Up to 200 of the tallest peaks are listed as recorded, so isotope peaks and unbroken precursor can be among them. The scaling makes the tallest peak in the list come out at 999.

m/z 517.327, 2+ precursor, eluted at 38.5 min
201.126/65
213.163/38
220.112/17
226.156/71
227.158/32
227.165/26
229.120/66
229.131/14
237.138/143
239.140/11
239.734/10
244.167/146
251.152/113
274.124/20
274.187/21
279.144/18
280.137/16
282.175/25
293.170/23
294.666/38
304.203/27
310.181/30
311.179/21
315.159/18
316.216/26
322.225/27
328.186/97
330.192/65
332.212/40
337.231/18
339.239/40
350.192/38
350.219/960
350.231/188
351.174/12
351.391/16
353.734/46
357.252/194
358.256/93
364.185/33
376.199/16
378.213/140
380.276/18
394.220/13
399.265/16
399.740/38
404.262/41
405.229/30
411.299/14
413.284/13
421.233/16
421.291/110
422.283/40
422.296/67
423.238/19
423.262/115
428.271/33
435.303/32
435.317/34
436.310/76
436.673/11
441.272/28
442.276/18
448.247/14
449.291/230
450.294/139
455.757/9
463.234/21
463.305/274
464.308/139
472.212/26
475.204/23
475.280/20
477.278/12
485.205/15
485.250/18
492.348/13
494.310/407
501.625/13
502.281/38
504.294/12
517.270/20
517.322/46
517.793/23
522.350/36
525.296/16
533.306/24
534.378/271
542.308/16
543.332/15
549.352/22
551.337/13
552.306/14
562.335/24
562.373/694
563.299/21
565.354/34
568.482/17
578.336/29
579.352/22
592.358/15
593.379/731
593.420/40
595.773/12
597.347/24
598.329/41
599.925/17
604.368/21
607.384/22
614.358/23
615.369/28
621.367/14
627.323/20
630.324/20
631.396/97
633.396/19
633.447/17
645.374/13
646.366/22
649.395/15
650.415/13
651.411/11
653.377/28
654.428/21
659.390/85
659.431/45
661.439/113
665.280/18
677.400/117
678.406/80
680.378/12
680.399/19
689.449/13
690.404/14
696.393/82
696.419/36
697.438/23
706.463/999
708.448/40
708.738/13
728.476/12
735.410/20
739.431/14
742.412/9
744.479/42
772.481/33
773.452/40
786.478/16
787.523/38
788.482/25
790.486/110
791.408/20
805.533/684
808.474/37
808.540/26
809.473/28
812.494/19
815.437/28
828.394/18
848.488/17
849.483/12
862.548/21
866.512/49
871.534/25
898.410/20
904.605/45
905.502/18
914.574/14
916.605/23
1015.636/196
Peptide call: EVVIVHLPK [secure]
Modified residues: none
Elemental formula: C49H84N12O12
Bonds covered: 7 of 8
Explained peaks: a2 201.126 | y2-H2O 226.156 | b2 229.120 | y2 244.167 | internal HL 251.152 | b3-H2O 310.181 | b3 328.186 | y3-H2O 339.239 | internal IVH 350.219 | y6^2+ 353.734 | y3 357.252 | y3 13C 358.256 | internal VVIV 411.299 | b4-H2O 423.262 | b4 441.272 | internal VIVH 449.291 | internal VIVH 13C 450.294 | internal IVHL 463.305 | internal IVHL 13C 464.308 | y4-NH3 477.278 | y4 494.310 | p^2+ 517.322 | y5 593.379 | b6-H2O 659.390 | b6 677.400 | b6 13C 678.406 | y6 706.463 | b7-H2O 772.481 | b7 790.486 | y7 805.533 | y8 904.605

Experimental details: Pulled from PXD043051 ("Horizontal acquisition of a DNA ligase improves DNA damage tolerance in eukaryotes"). Sample origin: Adineta vaga. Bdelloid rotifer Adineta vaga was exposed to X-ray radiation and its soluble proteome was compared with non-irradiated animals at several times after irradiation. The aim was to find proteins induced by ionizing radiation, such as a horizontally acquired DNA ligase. Proteins were cut into peptides with trypsin. Which instrument? timsTOF Pro.